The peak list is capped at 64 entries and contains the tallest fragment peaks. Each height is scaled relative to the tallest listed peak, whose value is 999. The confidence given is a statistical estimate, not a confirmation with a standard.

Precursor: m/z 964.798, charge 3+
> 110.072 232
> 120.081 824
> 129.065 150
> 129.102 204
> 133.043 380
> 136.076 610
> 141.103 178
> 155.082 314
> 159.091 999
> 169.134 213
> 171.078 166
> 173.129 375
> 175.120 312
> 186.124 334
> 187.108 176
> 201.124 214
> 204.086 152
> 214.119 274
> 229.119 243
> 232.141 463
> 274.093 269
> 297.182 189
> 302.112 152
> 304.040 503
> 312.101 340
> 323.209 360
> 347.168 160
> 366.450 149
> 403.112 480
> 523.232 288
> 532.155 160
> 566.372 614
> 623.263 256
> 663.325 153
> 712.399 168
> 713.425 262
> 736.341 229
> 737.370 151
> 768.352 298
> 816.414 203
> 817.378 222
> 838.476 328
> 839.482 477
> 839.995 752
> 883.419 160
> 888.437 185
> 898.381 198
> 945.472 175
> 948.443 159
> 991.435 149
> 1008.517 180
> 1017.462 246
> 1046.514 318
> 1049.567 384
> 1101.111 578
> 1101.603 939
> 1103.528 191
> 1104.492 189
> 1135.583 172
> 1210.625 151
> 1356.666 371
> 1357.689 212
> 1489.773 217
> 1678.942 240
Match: SLWNNSVPVC(cam)EHIFC(cam)PNPPAILN(deam)GR
Estimated confidence: 90%
Elemental formula: C128H194N36O37S2
Intensity explained: 31%
Bond coverage: 9 of 24
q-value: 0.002
Precursor neutral mass: 2891.372 Da
Stretches of unproven order: S1-L2, W3-V7, P8-V9, C10-I13, F14-C15, P16-N17, P18-L22
Annotation: 110.07 is imm. H, 120.08 is imm. F, 133.04 is imm. C(cam), 159.09 is imm. W, 173.13 is a2, 175.12 is y1, 201.12 is b2, 232.14 is y2, 347.17 is y3, 623.26 is int(PVC(cam)EH), 736.34 is int(PVC(cam)EHI), 838.48 is y8, 948.44 is y16++, 1046.51 is y18++, 1049.57 is y10, 1356.67 is y12

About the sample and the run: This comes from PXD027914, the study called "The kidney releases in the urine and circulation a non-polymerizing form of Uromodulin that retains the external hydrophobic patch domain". Source organism: Homo sapiens. Sample details: material: urine; method: Orbitrap Exploris 480, FAIMS 3 compensation voltages, 180 min gradient. Cleaved with trypsin. Note that fragmentation was by HCD.